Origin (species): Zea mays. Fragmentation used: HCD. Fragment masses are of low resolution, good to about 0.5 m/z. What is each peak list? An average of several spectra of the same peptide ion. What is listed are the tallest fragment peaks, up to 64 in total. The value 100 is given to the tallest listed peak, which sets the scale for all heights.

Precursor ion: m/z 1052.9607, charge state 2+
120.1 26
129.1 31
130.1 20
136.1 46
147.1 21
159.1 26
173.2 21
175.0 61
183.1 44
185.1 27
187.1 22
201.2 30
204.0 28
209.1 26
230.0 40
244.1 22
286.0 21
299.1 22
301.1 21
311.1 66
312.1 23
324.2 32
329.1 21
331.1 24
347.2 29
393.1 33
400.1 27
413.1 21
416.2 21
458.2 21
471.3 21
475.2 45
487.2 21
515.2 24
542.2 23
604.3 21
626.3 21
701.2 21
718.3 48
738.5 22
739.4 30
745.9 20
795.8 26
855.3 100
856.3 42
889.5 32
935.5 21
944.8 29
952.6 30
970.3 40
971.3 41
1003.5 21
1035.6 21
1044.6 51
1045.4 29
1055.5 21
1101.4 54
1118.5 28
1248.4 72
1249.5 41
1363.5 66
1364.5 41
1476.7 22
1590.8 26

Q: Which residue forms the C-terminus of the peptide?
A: It is arginine (R).

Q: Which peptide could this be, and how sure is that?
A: VTQWNLDFMDHNEQGDR
Est. probability: 99%

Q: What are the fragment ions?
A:
mz,ion
120.1,imm. F
159.1,imm. W
173.2,a2
175.0,y1
183.1,b2-H2O
201.2,b2
301.1,a3
311.1,b3-H2O
329.1,b3
347.2,y3
458.2,y4-NH3
475.2,y4
487.2,a4
515.2,b4
542.2,y9-H2O(2+)
604.3,y5
701.2,y6-NH3
718.3,y6
795.8,y13(2+)
855.3,y7
856.3,y7 iso1
970.3,y8
1003.5,y16(2+)
1101.4,y9
1118.5,b9-NH3
1248.4,y10
1249.5,y10 iso1
1363.5,y11
1364.5,y11 iso1

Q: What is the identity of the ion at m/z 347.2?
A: m/z: 347.2 | Ion: y3 | Description: the last 3 residues (GDR), charge 1+